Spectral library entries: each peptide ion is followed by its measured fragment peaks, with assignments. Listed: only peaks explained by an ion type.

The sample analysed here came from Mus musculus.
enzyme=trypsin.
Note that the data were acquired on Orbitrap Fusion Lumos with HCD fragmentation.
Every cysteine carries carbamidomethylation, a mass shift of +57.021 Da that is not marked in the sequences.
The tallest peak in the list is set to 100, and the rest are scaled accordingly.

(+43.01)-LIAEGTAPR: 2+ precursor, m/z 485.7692
129.102:23.5 <a1>
157.097:33.0 <b1>
157.133:3.0 <int. IA-CO>
173.092:2.3 <int. TA>
175.118:5.2 <y1>
185.128:5.2 <int. IA>
201.087:5.3 <int. AE>
242.187:3.5 <a2>
255.145:10.5 <y2-NH3>
270.181:37.0 <b2>
272.171:7.0 <y2>
314.170:2.3 <int. IAE>
326.184:2.2 <y3-NH3>
341.218:11.6 <b3>
343.209:4.9 <y3>
444.256:6.0 <y4>
470.263:1.7 <b4>
483.266:2.2 <y5-H2O>
501.278:51.8 <y5>
612.304:4.0 <y6-H2O>
630.320:41.8 <y6>
683.349:7.3 <y7-H2O>
701.357:100.0 <y7>
814.442:22.0 <y8>
Conf.: 85%

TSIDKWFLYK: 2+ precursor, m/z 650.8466
129.102:79.5 <y1-H2O>
130.086:49.2 <y1-NH3>
136.075:46.3 <imm(Y)>
147.113:100.0 <y1>
161.092:57.7 <a2>
173.128:26.6 <int. SI-CO>
189.087:73.1 <b2>
201.123:18.3 <int. SI>
244.130:16.3 <int. DK>
284.161:26.9 <b3-H2O>
292.165:15.3 <y2-H2O>
310.177:99.4 <y2>
334.155:14.6 <int. WF>
417.201:20.9 <b4>
423.260:20.0 <y3>
434.242:17.4 <y6-NH3^2>
447.238:19.0 <int. WFL>
545.302:20.7 <b5>
556.811:37.9 <y8^2>
570.329:35.7 <y4>
600.329:53.8 <y9^2>
641.852:23.6 <precursor-H2O^2>
731.378:28.6 <b6>
756.410:56.4 <y5>
878.446:28.1 <b7>
884.498:26.3 <y6>
991.522:22.0 <b8>
999.526:89.3 <y7>
1112.620:44.3 <y8>
1154.598:17.3 <b9>
Conf.: 99%

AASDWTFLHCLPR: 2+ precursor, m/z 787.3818
143.081:27.2 <b2>
159.092:17.2 <imm(W)>
175.118:13.7 <y1>
272.172:44.8 <y2>
385.253:18.8 <y3>
545.288:48.4 <y4>
615.317:21.3 <y9^2>
615.818:21.8 <y9^2 M+1>
672.824:18.9 <y10^2>
682.339:100.0 <y5>
716.342:25.1 <y11^2>
778.383:25.2 <precursor-H2O^2>
795.429:69.7 <y6>
942.496:98.0 <y7>
1043.544:67.8 <y8>
1229.619:21.0 <y9>
Conf.: 99%

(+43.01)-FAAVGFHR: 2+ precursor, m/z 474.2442
120.081:31.1 <imm(F)>
163.086:45.4 <a1>
175.119:22.1 <y1>
191.081:43.9 <b1>
262.118:65.8 <b2>
308.171:9.6 <y5^2>
312.177:5.0 <y2>
333.155:29.2 <b3>
343.690:5.2 <y6^2>
432.225:4.0 <b4>
459.244:10.3 <y3>
516.267:100.0 <y4>
615.334:58.7 <y5>
686.372:60.4 <y6>
757.411:48.7 <y7>
Conf.: 90%

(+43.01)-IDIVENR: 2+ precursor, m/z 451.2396
129.102:73.7 <a1>
157.097:31.4 <b1>
158.092:3.1 <y1-NH3>
175.119:24.8 <y1>
201.124:12.4 <int. DI-CO>
229.118:17.1 <int. DI>
272.124:26.4 <b2>
289.162:27.7 <y2>
315.681:2.3 <y5^2>
357.213:5.7 <a3>
385.210:7.0 <b3>
400.192:3.1 <y3-H2O>
401.176:4.9 <y3-NH3>
418.204:34.6 <y3>
500.246:4.5 <y4-NH3>
517.273:88.3 <y4>
630.358:44.4 <y5>
727.379:3.0 <y6-H2O>
728.363:5.1 <y6-NH3>
745.384:100.0 <y6>
Conf.: 85%